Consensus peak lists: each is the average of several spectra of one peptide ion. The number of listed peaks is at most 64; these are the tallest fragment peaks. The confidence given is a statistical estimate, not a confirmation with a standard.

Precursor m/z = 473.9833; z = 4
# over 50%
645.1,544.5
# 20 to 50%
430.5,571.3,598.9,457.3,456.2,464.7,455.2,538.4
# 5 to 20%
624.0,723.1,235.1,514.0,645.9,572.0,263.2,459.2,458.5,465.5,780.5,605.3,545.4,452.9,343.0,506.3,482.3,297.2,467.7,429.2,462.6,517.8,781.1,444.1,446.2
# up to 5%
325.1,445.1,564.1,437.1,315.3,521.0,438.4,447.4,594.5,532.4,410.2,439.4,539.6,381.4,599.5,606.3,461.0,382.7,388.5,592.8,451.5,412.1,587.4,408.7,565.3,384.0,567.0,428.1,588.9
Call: VYADGVFDLFHIGHM[Oxidation]R
How sure: 99%
Not ruled out: none
Mods: oxidation on M15 | Formula: C87H125N23O23S | Calculated mass: 1891.9039 Da | Share of listed intensity explained: 56% | Protein match: Probable choline-phosphate cytidylyltransferase (SPCC1827.02c, O74975) | Protein positions: 104-119 | Species: Schizosaccharomyces pombe
Peak assignments: 235.1 = a2 | 263.2 = b2 | 343.0 = y8 3+ | 430.5 = y10 3+ | 457.3 = y7 2+ or y11-H2O 3+ | 459.2 = y3 | 506.3 = b5 | 514.0 = y8 2+ | 544.5 = y14 3+ | 571.3 = y9 2+ | 598.9 = y15 3+ | 605.3 = b6 | 606.3 = b6 13C | 624.0 = b11-H2O 2+ | 645.1 = y10 2+ | 723.1 = y12 2+ | 780.5 = y13 2+

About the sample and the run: The sample under study is from Schizosaccharomyces pombe. MS/MS fragmentation: CID. Fragment m/z values are accurate only to about 0.5.